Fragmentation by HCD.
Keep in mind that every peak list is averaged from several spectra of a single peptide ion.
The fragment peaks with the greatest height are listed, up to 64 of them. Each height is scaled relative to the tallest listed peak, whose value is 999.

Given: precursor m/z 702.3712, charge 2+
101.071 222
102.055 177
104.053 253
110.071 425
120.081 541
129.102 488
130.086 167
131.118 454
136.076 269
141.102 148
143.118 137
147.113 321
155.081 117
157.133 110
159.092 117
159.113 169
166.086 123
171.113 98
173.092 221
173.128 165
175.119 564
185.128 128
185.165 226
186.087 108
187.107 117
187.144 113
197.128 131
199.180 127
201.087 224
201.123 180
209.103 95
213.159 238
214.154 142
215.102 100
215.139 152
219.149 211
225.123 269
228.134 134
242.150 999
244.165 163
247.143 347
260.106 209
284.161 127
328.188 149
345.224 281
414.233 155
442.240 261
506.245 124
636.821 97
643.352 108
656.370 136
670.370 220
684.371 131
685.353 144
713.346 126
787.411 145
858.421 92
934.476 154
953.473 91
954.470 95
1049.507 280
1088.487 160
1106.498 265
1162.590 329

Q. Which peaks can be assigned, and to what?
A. [(147.113, "y1 +K"), (442.240, "y4 +HAS"), (656.370, "y6 +TI"), (787.411, "y7 +M"), (934.476, "y8 +F"), (1049.507, "y9 +D"), (1162.590, "y10 +I"), (242.150, "b2 +LQ"), (129.102, "y1-H2O"), (130.086, "y1-NH3"), (636.821, "y11-H2O^2+"), (225.123, "b2-NH3"), (214.154, "a2"), (101.071, "imm. Q"), (104.053, "imm. M"), (110.071, "imm. H"), (120.081, "imm. F")]

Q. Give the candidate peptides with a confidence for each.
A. LQIDFMTIHASK (0.99)